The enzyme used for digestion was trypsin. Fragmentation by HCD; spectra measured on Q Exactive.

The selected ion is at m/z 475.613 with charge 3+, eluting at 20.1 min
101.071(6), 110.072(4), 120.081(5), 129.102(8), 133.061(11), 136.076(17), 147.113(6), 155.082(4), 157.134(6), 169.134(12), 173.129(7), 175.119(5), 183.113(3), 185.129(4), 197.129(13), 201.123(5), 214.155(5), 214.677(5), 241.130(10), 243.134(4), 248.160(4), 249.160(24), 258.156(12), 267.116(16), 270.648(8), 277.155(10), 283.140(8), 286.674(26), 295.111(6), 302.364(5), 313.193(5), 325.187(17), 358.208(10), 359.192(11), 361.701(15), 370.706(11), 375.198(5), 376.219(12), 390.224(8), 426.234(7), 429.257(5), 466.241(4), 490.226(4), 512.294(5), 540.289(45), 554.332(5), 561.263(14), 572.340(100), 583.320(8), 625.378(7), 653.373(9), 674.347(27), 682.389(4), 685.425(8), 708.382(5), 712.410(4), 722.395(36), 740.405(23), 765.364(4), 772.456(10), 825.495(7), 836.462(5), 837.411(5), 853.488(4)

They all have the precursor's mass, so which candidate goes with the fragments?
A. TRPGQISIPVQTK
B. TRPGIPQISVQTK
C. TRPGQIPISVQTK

Which one? A, TRPGQISIPVQTK. Matched b and y ions per candidate: 14 for A, 4 for B and 8 for C.

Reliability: 99%
Explained peaks: 147.11 is y1, 248.16 is y2, 376.22 is y3, 572.34 is y5, 286.67 is y5 2+, 685.43 is y6, 772.46 is y7, 258.16 is b2, 540.29 is b5, 270.65 is b5 2+, 653.37 is b6, 740.41 is b7, 370.71 is b7 2+, 853.49 is b8, 129.10 is y1-H2O, 358.21 is y3-H2O, 359.19 is y3-NH3, 554.33 is y5-H2O, 241.13 is b2-NH3, 722.40 is b7-H2O, 361.70 is b7-H2O 2+, 836.46 is b8-NH3, 512.29 is a5, 625.38 is a6, 712.41 is a7, 825.50 is a8, 155.08 is int(PG), 169.13 is int(PV-CO), 173.13 is int(IS-CO), 183.11 is int(IS-H2O), 197.13 is int(PV), 201.12 is int(IS), 283.14 is int(PGQ), 325.19 is int(PVQ), 426.23 is int(PVQT), 101.07 is Q immonium